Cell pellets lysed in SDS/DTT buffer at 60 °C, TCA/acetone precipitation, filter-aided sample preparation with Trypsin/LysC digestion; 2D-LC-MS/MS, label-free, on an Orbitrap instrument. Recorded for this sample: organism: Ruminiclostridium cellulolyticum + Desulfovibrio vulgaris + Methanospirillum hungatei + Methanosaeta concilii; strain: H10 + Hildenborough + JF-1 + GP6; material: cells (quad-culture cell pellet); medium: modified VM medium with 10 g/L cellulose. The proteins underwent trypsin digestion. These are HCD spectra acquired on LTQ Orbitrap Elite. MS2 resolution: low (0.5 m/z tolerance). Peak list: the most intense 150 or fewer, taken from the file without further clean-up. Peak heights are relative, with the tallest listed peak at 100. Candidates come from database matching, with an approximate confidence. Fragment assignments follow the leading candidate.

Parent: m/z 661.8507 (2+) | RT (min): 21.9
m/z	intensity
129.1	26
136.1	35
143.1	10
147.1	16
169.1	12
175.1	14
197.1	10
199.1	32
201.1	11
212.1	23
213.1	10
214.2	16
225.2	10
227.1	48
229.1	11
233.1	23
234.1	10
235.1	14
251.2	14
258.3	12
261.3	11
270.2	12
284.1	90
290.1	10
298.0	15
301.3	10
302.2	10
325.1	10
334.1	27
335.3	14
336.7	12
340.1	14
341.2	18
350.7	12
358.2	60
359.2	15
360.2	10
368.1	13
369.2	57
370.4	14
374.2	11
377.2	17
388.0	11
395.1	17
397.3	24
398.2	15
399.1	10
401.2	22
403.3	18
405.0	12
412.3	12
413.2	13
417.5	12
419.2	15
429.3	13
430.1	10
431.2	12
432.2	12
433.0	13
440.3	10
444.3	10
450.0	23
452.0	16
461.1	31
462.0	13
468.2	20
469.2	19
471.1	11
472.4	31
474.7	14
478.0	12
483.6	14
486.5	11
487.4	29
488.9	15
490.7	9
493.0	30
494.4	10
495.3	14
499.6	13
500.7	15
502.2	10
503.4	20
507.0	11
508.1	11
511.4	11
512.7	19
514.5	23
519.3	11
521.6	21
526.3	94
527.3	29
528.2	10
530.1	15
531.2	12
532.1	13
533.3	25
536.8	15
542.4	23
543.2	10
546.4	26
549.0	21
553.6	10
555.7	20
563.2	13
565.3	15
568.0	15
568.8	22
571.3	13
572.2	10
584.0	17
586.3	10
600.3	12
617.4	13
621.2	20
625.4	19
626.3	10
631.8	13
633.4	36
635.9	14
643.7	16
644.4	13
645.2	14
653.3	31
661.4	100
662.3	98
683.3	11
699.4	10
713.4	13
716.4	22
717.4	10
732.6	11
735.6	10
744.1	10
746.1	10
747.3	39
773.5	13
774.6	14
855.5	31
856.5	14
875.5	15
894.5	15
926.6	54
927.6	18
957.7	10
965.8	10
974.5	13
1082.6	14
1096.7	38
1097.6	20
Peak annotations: 147.1 y1; 261.3 y2; 358.2 y3; 429.3 y4; 526.3 y5; 625.4 y6; 855.5 y8; 926.6 y9; 1096.7 y11; 227.1 b2; 284.1 b3; 397.3 b4; 468.2 b5; 894.5 b9; 341.2 y3-NH3; 199.1 a2; 440.3 a5; 359.2 y3 13C; 527.3 y5 13C; 626.3 y6 13C; 856.5 y8 13C; 927.6 y9 13C; 1097.6 y11 13C
Candidate: PEGIATEVPAPNK
Confidence in the match: 99%
Next best: none in contention
Elemental formula: C58H95N15O20
Calculated mass: 1321.6878 Da
Precursor error: -0.7 ppm
Explained intensity: 25%
Backbone bonds with an ion: 10 of 12
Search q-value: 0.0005
Protein match: Large ribosomal subunit protein uL6 (rplF, B8I7Z4)
Position in protein: 119-131
Organism: Ruminiclostridium cellulolyticum
Measured neutral mass: 1321.687 Da
Order not shown by the fragments: P1-E2, T6-E7